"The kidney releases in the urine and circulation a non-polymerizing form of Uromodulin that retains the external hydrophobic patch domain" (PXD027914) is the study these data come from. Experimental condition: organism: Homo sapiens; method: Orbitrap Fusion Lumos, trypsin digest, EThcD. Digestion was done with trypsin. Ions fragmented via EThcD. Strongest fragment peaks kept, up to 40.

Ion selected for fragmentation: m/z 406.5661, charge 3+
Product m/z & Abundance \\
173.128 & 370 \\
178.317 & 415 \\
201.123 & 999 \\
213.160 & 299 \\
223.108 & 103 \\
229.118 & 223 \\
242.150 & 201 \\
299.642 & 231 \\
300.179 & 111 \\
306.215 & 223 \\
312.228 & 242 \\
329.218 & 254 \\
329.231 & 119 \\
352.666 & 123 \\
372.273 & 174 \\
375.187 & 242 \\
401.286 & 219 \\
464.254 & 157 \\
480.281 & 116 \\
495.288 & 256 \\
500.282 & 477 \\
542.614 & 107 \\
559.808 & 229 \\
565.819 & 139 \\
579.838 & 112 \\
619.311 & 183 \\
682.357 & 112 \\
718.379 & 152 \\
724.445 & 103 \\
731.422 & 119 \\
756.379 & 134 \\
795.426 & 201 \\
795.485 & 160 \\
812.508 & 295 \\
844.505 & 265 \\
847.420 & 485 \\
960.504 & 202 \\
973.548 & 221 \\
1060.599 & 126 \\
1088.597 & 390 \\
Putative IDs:
#1 VEELMVELKK, very strong, 99%
Molecular formula: C54H96N12O17S
Theoretical neutral mass: 1216.6737 Da
Matched intensity: 45%
Bonds covered: 9 of 9
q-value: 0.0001
Residues the ladder does not order: none
Fragment assignments:
201.123,a2
847.420,c7
1088.597,c9
844.505,z7
495.288,y8(2+)
375.187,c3
559.808,y9(2+)
229.118,b2
973.548,z8
960.504,c8
619.311,c5
372.273,z3
718.379,c6
731.422,z6